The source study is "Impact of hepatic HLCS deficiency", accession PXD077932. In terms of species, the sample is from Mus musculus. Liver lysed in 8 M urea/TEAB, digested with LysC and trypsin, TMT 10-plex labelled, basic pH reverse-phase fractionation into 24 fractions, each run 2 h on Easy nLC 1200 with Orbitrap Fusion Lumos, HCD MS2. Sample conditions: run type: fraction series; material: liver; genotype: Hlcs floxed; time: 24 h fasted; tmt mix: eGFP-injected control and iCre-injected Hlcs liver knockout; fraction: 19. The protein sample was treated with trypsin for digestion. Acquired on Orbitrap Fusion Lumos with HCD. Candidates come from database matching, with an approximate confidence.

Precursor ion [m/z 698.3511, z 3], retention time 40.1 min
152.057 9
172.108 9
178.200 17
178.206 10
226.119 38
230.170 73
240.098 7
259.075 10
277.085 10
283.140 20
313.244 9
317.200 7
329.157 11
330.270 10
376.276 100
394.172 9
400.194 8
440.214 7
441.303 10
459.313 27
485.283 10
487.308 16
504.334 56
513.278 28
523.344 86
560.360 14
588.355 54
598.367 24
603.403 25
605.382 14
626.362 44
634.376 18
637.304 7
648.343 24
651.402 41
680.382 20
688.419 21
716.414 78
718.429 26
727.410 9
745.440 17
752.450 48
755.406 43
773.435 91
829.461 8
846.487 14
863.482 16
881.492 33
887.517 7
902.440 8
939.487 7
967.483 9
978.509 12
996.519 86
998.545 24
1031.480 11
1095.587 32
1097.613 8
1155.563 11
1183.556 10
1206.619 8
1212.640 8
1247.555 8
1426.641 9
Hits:
1. RGDALIEM[+15.9949]ESEQDVQK[+229.1629]: 99%
Modified residues: oxidation on M8 and a TMT 6/10/11-plex tag on K16 | Chemical formula: C83[13C]4H146N23[15N]O33S | Calculated monoisotopic mass: 2092.0309 Da | Precursor mass error: +0.3 ppm | Backbone bonds with an ion: 12 of 15 | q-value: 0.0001 | From protein: G-rich sequence factor 1 (Grsf1, Q8C5Q4) | Organism: Mus musculus | Stretches of unproven order: R1-D3, S10-E11
Peaks accounted for:
230.170	cleaved tag
329.157	b3
376.276	y1
400.194	b4
485.283	a5
487.308	y2-NH3
504.334	y2
513.278	b5
598.367	a6
603.403	y3
626.362	b6
718.429	y4
727.410	a7
755.406	b7
829.461	y5-NH3
846.487	y5
902.440	b8
967.483	b9-CH4SO
1031.480	b9
1183.556	b11-CH4SO
1247.555	b11
1426.641	b13-CH4SO